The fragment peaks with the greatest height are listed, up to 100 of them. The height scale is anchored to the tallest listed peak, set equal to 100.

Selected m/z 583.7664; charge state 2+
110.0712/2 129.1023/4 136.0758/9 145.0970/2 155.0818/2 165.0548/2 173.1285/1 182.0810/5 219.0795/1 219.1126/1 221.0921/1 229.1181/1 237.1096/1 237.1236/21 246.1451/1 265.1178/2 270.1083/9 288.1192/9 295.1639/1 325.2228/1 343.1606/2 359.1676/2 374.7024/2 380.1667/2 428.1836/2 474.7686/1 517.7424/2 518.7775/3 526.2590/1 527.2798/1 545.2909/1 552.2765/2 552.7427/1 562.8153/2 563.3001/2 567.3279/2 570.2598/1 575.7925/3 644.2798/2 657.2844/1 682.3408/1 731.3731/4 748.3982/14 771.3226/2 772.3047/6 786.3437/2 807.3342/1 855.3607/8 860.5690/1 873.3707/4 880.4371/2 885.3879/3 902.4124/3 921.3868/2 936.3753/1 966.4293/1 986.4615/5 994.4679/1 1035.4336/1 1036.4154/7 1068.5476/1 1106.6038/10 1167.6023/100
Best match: TYNQHYNNL (prob. 99%)
Modified residues: none
Share of listed intensity explained: 17%
Bonds covered: 4 of 8
Species: Homo sapiens
Annotated peaks: y2 at 246.1451, y7 at 902.4124, b2 at 265.1178, b5 at 644.2798, b7 at 921.3868, b8 at 1035.4336, y2-17 at 229.1181, y3-17 at 343.1606, y7-17 at 885.3879, a2 at 237.1236, Imm-H at 110.0712, Imm-Y at 136.0758
Probable second peptide in the scan: ATDMPVKNQY [z=2] - y1 at 182.0810, b3 at 288.1192, y4 at 552.2765, y6 at 748.3982, y8 at 994.4679

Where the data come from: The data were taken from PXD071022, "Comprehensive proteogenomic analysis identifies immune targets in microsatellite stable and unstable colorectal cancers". The specimen is from Homo sapiens. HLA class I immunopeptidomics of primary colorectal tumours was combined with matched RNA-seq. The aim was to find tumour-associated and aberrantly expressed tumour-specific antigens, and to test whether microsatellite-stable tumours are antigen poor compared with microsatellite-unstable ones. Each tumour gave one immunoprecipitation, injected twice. Conditions of this sample: material: primary tumor tissue (colon); clinical group: colorectal adenocarcinoma; extract: HLA class I peptides (W6/32 immunoprecipitation). Enzyme field: none; sample not digested. Instrument for these spectra: Orbitrap Ascend.